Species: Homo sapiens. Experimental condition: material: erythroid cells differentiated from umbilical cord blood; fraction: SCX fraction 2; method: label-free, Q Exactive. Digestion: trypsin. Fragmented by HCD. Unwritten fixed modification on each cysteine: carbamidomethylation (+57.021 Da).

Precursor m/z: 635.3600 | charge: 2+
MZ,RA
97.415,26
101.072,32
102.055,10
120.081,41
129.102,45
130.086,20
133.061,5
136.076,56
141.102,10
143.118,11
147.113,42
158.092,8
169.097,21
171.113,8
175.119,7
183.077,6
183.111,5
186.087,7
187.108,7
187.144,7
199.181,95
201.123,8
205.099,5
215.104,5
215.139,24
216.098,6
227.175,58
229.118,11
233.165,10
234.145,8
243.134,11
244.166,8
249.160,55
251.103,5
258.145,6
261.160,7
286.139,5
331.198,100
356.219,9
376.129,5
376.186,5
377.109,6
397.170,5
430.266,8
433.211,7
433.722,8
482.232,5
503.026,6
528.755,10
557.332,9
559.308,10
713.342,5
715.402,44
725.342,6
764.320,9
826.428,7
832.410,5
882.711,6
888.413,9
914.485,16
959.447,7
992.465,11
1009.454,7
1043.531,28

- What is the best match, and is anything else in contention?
  LLQ(deam)AQGVEVPSK (0.99)

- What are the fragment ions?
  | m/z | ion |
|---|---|
| 101.072 | immonium Q |
| 102.055 | immonium E |
| 129.102 | y1-H2O |
| 130.086 | y1-NH3 |
| 147.113 | y1 |
| 158.092 | int(QG-CO) |
| 186.087 | int(QG) |
| 199.181 | a2 |
| 201.123 | int(VE-CO) |
| 215.139 | int(LQ(deam)-CO) |
| 227.175 | b2 |
| 229.118 | int(VE) |
| 234.145 | y2 |
| 243.134 | int(LQ(deam)) |
| 286.139 | int(GVE) |
| 331.198 | y3 |
| 356.219 | b3 |
| 430.266 | y4 |
| 559.308 | y5 |
| 715.402 | y7 |
| 826.428 | y8-NH3 |
| 914.485 | y9 |
| 1043.531 | y10 |